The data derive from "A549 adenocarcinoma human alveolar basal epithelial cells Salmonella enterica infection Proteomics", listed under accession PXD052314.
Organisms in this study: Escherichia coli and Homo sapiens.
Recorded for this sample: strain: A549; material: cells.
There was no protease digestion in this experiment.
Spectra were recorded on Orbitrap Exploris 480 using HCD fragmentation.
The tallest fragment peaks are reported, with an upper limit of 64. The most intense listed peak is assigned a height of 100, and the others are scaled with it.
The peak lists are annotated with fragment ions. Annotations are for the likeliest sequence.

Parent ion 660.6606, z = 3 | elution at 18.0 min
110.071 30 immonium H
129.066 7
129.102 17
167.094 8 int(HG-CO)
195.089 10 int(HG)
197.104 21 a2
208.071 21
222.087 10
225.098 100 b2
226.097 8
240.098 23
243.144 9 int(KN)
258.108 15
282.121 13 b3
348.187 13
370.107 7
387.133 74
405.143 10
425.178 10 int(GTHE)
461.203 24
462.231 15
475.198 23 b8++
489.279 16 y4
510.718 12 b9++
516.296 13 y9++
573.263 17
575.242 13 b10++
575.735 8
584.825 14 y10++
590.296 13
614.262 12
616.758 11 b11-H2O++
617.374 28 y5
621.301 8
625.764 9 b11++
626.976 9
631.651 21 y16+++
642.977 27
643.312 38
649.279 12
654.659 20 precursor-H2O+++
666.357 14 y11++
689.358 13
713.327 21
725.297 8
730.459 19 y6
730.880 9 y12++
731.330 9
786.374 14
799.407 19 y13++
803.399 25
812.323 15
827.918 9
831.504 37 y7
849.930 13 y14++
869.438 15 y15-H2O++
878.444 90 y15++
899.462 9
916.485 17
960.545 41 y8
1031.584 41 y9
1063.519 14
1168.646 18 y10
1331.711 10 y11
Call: SHGTHEYHAETIKNVRT (confidence 99%)
Modified residues: none
Chemical formula: C84H130N28O28
Calculated monoisotopic mass: 1978.9609 Da
Bonds covered: 13 of 16
Species: Homo sapiens
Precursor neutral mass: 1978.960 Da
Residues the ladder does not order: N14-T17
Probable co-eluting peptide: EQM[+15.9949]LNVQNKNS (2+, m/z 660.81): b2 258.108, y3 348.187, b3 405.143, y4 462.231, y6 689.358, y7 803.399, y8 916.485, y9 1063.519